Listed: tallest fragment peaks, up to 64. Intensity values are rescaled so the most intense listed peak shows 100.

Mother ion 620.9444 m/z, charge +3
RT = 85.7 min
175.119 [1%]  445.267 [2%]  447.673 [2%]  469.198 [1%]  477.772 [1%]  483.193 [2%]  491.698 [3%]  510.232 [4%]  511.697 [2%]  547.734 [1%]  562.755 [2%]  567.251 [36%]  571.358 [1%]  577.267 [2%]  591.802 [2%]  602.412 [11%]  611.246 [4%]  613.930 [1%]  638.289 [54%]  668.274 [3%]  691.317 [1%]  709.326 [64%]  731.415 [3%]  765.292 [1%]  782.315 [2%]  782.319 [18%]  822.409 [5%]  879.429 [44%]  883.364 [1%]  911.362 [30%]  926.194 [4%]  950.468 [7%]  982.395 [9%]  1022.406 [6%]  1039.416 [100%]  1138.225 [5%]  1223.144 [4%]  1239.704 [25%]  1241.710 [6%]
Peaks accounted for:
175.119 → y1 +R
510.232 → y4 +GYD
567.251 → y5 +G
638.289 → y6 +A
709.326 → y7 +A
822.409 → y8 +L
879.429 → y9 +G
950.468 → y10 +A
483.193 → b5
611.246 → b6 +Q
668.274 → b7 +G
782.319 → b8 +N
911.362 → b9 +E
982.395 → b10 +A
491.698 → b10++
1039.416 → b11 +G
691.317 → y7-H2O
765.292 → b8-NH3
447.673 → b9-NH3++
511.697 → b11-NH3++
883.364 → a9
ID: NSHGSQGNEAGLAAGGYDR, firm
Calculated mass: 1859.8147 Da
Precursor error: -1.8 ppm
Intensity explained: 83%
Bonds covered: 12 of 18
Taxon: Physcomitrium patens
Measured neutral mass: 1859.811 Da
Stretches of unproven order: N1-S5, G16-D18

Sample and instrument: The sample comes from Physcomitrium patens. Digested with trypsin. Spectra from LTQ Orbitrap Velos.